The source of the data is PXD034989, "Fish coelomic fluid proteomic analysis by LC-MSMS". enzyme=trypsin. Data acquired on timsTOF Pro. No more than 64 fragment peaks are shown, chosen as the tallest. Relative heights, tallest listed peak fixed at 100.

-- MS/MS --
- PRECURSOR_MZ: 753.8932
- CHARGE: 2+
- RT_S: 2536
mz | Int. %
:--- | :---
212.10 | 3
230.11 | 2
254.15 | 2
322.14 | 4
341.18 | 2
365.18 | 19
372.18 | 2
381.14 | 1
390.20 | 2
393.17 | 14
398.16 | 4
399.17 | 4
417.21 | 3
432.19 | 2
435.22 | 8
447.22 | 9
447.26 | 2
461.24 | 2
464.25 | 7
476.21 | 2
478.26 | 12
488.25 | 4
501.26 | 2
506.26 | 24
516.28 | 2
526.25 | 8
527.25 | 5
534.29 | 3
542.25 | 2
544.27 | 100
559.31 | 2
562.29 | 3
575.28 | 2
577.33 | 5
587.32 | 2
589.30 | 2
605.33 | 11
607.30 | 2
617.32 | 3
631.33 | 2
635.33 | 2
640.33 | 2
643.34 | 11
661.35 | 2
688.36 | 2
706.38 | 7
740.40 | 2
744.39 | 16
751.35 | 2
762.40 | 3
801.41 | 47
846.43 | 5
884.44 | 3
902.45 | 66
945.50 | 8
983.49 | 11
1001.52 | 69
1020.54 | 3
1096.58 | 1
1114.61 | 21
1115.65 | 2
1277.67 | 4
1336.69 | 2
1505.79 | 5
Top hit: ASAYIVTGTVPGQDK
ID confidence: 0.99
PTMs: none | Bonds covered: 9 of 14 | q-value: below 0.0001 | Source protein: Uncharacterized protein LOC109101848 (LOC109101848, A0A9Q9XYJ4) | Location: 210-224 | Residues the ladder does not order: A1-A3, G12-K15
Matched peaks:
m/z 212.10: b3-18
m/z 230.11: b3
m/z 254.15: int. VPG
m/z 322.14: int. SAY
m/z 365.18: a4
m/z 372.18: y3-18
m/z 393.17: b4
m/z 398.16: int. PGQD
m/z 435.22: int. SAYI
m/z 447.22: y4
m/z 447.26: int. AYIV
m/z 478.26: a5
m/z 488.25: b5-18
m/z 501.26: y10^2
m/z 506.26: b5
m/z 527.25: y5-17
m/z 544.27: y5
m/z 577.33: a6
m/z 587.32: b6-18
m/z 605.33: b6
m/z 643.34: y6
m/z 688.36: b7-18
m/z 706.38: b7
m/z 744.39: y7
m/z 801.41: y8
m/z 846.43: b9-18
m/z 884.44: y9-18
m/z 902.45: y9
m/z 945.50: b10-18
m/z 1001.52: y10
m/z 1096.58: y11-18
m/z 1114.61: y11
m/z 1277.67: y12